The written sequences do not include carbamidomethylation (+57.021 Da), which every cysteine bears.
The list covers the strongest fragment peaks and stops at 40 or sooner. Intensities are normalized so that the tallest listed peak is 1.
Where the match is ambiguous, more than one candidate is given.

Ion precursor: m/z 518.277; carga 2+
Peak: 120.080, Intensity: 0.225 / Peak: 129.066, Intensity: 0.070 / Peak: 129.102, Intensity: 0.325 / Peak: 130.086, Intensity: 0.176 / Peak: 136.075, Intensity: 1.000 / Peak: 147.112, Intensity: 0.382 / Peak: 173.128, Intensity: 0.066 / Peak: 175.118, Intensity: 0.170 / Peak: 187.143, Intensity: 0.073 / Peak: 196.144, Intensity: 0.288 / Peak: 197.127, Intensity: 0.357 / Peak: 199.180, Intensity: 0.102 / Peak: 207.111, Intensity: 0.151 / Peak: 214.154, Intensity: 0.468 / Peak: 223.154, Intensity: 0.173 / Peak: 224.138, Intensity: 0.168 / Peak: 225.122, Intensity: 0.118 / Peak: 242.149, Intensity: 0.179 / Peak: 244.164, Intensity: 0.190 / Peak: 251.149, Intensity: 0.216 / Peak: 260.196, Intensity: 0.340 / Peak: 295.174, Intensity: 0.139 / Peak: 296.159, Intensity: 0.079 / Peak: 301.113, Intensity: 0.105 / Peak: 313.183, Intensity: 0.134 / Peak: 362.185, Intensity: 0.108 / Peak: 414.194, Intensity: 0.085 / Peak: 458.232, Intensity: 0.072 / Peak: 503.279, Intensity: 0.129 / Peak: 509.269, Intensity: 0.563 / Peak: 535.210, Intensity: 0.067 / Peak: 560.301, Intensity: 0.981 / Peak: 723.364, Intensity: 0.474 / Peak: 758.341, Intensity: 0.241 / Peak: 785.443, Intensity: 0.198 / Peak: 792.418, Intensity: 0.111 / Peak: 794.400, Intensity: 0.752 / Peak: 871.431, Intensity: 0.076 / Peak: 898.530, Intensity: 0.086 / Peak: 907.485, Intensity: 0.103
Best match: QLAYGGGELK
Probability correct: 0.99
Modified residues: none; Calculated mass: 1034.5397 Da; Share of listed intensity explained: 72%; Backbone bonds with an ion: 7 of 9; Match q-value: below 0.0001; Measured neutral mass: 1034.539 Da; Residues the ladder does not order: G6-E8
Matched peaks:
ion	m/z
y1	147.112
y2	260.196
y5	503.279
y6	560.301
y7	723.364
y7^2	362.185
y8	794.400
y9	907.485
b2	242.149
b3	313.183
y1-H2O	129.102
y1-NH3	130.086
b2-H2O	224.138
b2-NH3	225.122
b3-H2O	295.174
b3-NH3	296.159
b8-H2O	758.341
b9-H2O	871.431
a2	214.154
precursor-H2O^2	509.269
int(GGGE)	301.113
immonium Y	136.075

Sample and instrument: Organism: Caenorhabditis elegans. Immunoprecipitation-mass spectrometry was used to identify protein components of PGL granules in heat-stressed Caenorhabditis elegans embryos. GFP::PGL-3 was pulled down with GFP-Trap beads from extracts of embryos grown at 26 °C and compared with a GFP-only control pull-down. Conditions of this sample: material: embryos; treatment: heat stress (26 °C); extract: GFP-Trap immunoprecipitation. The sample was digested using trypsin. Acquisition: HCD on Orbitrap Exploris 480.